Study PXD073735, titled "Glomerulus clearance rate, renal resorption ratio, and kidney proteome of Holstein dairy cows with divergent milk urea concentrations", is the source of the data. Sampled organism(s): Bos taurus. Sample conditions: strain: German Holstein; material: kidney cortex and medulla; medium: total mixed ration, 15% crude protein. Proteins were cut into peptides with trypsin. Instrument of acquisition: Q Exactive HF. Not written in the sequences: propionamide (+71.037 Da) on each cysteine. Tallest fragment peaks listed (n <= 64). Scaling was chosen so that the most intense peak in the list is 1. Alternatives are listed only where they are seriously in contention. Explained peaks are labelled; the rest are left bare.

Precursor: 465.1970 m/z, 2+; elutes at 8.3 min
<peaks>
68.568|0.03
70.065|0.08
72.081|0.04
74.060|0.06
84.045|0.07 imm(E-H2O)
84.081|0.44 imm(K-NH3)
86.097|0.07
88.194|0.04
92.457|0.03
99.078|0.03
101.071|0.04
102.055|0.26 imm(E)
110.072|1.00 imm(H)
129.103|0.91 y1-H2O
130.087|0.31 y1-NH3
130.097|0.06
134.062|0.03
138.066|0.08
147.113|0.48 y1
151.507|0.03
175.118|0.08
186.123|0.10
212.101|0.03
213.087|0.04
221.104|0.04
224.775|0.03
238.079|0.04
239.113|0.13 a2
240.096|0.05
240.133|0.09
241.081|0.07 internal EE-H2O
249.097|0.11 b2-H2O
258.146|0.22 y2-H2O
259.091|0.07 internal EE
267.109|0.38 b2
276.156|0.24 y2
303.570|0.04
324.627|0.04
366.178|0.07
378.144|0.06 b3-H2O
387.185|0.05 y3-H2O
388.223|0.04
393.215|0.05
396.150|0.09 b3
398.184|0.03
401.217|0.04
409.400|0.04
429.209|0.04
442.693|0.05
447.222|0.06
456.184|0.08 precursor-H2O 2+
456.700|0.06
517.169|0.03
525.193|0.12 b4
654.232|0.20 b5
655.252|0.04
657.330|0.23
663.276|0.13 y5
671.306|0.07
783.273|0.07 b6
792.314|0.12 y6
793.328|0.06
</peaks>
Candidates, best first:
1) HEEEEEK: confident, 99%
Formula: C37H56N10O18
Calculated mass: 928.3774 Da
Matched intensity: 73%
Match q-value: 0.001
Protein match: Calreticulin (CALR, P52193)
Position in protein: 368-374
Taxon: Bos taurus
Observed mass: 928.379 Da
Residues whose order the peaks leave open: none